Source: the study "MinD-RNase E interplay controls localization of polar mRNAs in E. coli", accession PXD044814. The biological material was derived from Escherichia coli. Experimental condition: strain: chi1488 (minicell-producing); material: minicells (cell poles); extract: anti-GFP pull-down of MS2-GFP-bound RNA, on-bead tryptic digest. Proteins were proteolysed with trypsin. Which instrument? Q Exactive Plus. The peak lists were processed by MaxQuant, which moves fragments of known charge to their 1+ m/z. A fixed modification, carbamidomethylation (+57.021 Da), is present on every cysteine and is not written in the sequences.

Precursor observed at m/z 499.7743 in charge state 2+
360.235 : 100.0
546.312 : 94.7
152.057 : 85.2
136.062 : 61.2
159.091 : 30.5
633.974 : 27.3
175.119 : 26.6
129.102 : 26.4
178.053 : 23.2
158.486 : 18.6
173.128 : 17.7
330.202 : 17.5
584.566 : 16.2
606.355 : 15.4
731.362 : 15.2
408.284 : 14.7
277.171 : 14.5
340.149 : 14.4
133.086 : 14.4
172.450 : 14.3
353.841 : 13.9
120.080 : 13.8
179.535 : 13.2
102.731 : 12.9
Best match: [Gln->pyro-Glu]-QLDLWGKR, 99%
Theoretical neutral mass: 997.5345 Da
Precursor mass error: -0.5 ppm
Explained intensity: 40%
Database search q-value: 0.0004
Protein match: Uncharacterized ABC transporter ATP-binding protein YadG (yadG, P36879)
Protein's organism: Escherichia coli
Observed mass: 997.534 Da
Stretches of unproven order: Q1-D3, G6-K7
Ions assigned:
ion	m/z
y1	175.12
y3	360.24
y4	546.31
y5++	330.20
b3	340.15
immonium W	159.09